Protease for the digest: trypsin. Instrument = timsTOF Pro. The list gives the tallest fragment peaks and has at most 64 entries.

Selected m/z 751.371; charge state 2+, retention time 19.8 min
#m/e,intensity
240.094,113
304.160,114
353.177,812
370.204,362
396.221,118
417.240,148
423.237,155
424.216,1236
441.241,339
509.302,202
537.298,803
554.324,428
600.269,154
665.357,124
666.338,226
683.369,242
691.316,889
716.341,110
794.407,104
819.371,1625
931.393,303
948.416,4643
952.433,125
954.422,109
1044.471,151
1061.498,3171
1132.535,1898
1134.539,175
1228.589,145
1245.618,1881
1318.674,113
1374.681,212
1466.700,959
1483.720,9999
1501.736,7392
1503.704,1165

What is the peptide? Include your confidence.
1. QQLAIEQC(+57.02)NIER (99%)

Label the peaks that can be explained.
b2-NH3 (240.094), y2 (304.160), b3-NH3 (353.177), b3 (370.204), y3 (417.240), b4-H2O (423.237), b4-NH3 (424.216), b4 (441.241), b5-NH3 (537.298), b5 (554.324), b6-H2O (665.357), b6-NH3 (666.338), b6 (683.369), y5 (691.316), b7-NH3 (794.407), y6 (819.371), y7-NH3 (931.393), y7 (948.416), b8-NH3 (954.422), y8-NH3 (1044.471), y8 (1061.498), y9 (1132.535), y10-NH3 (1228.589), y10 (1245.618), parent (1501.736)

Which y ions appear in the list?
y2, y3, y5, y6, y7, y8, y9 and y10.